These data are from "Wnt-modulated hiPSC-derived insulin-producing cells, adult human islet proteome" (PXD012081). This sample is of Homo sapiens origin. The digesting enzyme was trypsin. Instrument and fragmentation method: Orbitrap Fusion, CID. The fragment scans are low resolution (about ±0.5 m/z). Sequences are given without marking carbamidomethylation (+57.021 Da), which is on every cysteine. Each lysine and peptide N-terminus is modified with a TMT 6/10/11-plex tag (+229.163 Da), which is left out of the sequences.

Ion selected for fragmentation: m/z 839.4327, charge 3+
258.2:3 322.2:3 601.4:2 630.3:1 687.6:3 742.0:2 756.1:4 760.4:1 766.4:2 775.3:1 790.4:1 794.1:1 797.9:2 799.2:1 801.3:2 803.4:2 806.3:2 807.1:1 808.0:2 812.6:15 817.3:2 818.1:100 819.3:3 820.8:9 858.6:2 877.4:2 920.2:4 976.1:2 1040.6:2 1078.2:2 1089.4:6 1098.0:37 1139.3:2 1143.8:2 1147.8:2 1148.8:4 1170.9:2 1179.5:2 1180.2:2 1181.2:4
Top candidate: ALEEETKNHEAQIQDM[+15.9949]R
Reliability: firm
Close rivals: none in contention
PTMs: oxidation on M16 | Calculated mass: 2515.2742 Da | Share of listed intensity explained: 27% | Cleavages seen: 8 of 16 | Protein: Myosin-10 (MYH10, P35580) | Position in protein: 1182-1198 | Observed mass: 2515.276 Da
Fragment matches:
258.2 3 unknown
322.2 3 y2
601.4 2 unknown
630.3 1 unknown
687.6 3 b8 2+
742.0 2 unknown
756.1 4 b9 2+
760.4 1 unknown
766.4 2 unknown
775.3 1 unknown
790.4 1 unknown
794.1 1 unknown
797.9 2 unknown
799.2 1 unknown
801.3 2 b5
803.4 2 unknown
806.3 2 unknown
807.1 1 unknown
808.0 2 y11 2+
812.6 15 unknown
817.3 2 unknown
818.1 100 unknown
819.3 3 unknown
820.8 9 b10 2+
858.6 2 unknown
877.4 2 unknown
920.2 4 b12 2+
976.1 2 unknown
1040.6 2 b14 2+
1078.2 2 unknown
1089.4 6 unknown
1098.0 37 b15 2+
1139.3 2 unknown
1143.8 2 unknown
1147.8 2 unknown
1148.8 4 unknown
1170.9 2 unknown
1179.5 2 unknown
1180.2 2 unknown
1181.2 4 unknown